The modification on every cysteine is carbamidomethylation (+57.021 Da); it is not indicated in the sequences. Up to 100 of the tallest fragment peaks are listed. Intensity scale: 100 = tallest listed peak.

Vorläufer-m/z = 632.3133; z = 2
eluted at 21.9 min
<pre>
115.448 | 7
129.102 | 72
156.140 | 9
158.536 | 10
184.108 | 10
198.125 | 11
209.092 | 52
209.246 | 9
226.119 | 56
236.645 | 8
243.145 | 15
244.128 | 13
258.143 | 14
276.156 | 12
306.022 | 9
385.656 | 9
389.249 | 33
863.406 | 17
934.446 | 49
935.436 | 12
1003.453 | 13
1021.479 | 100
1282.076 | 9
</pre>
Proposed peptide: NKSATEEDTIR [90%]
Mods: none
Molecular formula: C50H86N16O22
Intensity explained: 52%
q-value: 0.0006
From protein: LYR motif-containing protein 2 (LYRM2, Q9NU23)
Protein positions: 56-66
Measured neutral mass: 1262.612 Da
Assignments:
226.119: b2-NH3
243.145: b2
389.249: y3
863.406: y7
934.446: y8
1003.453: y9-H2O
1021.479: y9

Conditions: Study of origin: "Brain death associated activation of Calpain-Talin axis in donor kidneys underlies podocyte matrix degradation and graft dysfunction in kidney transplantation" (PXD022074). Species: Homo sapiens. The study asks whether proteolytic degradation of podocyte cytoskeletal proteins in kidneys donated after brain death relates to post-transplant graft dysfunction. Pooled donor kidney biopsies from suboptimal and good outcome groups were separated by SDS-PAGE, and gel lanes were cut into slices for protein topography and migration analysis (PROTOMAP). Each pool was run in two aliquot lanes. Peptides were produced with trypsin as the protease. Mass spectrometer used: Q Exactive HF.